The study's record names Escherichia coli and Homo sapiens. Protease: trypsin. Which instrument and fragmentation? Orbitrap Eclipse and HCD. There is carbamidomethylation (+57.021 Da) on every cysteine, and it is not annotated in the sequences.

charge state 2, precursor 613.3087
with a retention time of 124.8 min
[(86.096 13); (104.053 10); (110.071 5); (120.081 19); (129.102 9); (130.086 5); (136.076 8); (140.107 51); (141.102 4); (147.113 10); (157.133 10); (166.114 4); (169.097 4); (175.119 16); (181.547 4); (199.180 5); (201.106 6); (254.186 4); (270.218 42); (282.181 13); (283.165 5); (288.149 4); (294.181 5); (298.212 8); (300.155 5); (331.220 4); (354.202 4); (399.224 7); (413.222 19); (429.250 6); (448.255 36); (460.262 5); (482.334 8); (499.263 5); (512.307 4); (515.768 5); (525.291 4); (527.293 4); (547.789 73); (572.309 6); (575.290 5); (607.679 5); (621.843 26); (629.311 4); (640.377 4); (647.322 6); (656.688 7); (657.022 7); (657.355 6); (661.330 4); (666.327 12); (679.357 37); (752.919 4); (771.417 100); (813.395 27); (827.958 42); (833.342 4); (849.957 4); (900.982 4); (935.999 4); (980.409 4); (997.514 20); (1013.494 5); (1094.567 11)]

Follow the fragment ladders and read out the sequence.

Since the precursor at m/z 613.3087 has charge 2+, its neutral mass is 1224.603 Da.

y fragments, read from the C-terminus, starting with one water and one proton (19.018):
y1 147.113: +128.095 = K
y2 294.181: +147.068 = F
y4 448.255: +154.074 = a gap that may be G + P (this step gives no order)
y6 666.327: +218.072 = a gap that may be A + M(+15.99), or M + S (this step gives no order)
y7 813.395: +147.068 = F
y 997.514: +184.119 = a gap that may be A + L/I (this step gives no order)
y 1094.567: +97.053 = P
Final y -> MH+: 131.04 = M

With a proton (1.007) as the starting point, the b ladder from the N-terminus reads:
b 413.222: +412.215 = residues left unassigned
b 647.322: +234.100 = a gap that may be A + Y, or F + S, or H + P (this step gives no order)

Joining the ladders at b 647.322 and y 666.327: 87.03 = S
Joining the ladders at b 647.322 and y 448.255: 131.04 = M

Partial sequence: MP<gap 184.119>FSM<gap 154.074>FK.

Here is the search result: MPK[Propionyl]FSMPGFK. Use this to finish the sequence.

The gap of 184.119 is K[Propionyl], calculated 184.121.
The gap of 154.074 is PG, calculated 154.074.
The whole peptide comes to 1224.604 Da, against 1224.603 measured.

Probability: 90%
Labelled peaks: 104.05 is M immonium; 120.08 is F immonium; 129.10 is y1-H2O; 130.09 is y1-NH3; 147.11 is y1; 201.11 is a2; 294.18 is y2; 413.22 is b3; 429.25 is internal PK[Propionyl]F; 448.26 is y4; 499.26 is y8++; 547.79 is y9++; 629.31 is b5-H2O; 647.32 is b5; 666.33 is y6; 813.40 is y7; 997.51 is y8; 1094.57 is y9